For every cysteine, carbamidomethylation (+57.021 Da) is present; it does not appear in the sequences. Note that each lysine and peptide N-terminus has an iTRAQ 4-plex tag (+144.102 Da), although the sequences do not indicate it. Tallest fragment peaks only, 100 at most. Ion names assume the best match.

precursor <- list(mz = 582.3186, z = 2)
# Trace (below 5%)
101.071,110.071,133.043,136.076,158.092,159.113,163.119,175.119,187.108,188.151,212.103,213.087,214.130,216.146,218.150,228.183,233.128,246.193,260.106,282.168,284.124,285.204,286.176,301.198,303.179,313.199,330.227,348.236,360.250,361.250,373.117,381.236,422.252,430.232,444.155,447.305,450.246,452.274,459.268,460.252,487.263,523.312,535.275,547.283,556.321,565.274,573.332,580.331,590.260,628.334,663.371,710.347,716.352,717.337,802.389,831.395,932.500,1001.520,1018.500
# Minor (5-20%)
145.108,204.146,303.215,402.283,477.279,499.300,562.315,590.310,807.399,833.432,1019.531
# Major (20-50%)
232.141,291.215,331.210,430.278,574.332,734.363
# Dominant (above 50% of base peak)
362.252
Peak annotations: 291.22 -> y1+ +K, 362.25 -> y2+ +A, 477.28 -> y3+ +D, 574.33 -> y4+ +P, 734.36 -> y5+ +C, 833.43 -> y6+ +V, 932.50 -> y7+ +V, 232.14 -> b1+ +S, 331.21 -> b2+ +V, 430.28 -> b3+ +V, 590.31 -> b4+ +C, 802.39 -> b6+ +PD, 459.27 -> y3-H2O+, 460.25 -> y3-NH3+, 556.32 -> y4-H2O+, 716.35 -> y5-H2O+, 717.34 -> y5-NH3+, 313.20 -> b2-H2O+, 204.15 -> a1+, 303.22 -> a2+, 402.28 -> a3+, 562.32 -> a4+, 213.09 -> PD internal, 260.11 -> VC internal, 284.12 -> PDA internal, 373.12 -> CPD internal, 444.16 -> CPDA internal, 133.04 -> imm(C(cam)), 145.11 -> intact tag
Candidate: SVVCPDAK (prob. 0.99)
Formula: C44[13C]6H86N12[15N]2O15S
Monoisotopic mass: 1162.6260 Da
Precursor error: -2.9 ppm
Share of listed intensity explained: 78%
Cleavages seen: 7 of 7
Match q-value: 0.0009
Protein: Progranulin (Grn, P28798)
Position in protein: 204-211
Protein's organism: Mus musculus
Measured neutral mass: 1162.623 Da
Order taken from the database: none

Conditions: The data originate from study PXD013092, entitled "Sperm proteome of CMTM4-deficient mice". This one is from Mus musculus. Conditions of this sample: material: sperm; itraq mix: Cmtm4 knockout and wild type. The proteins were cleaved with trypsin. What were the spectra measured on? Q Exactive.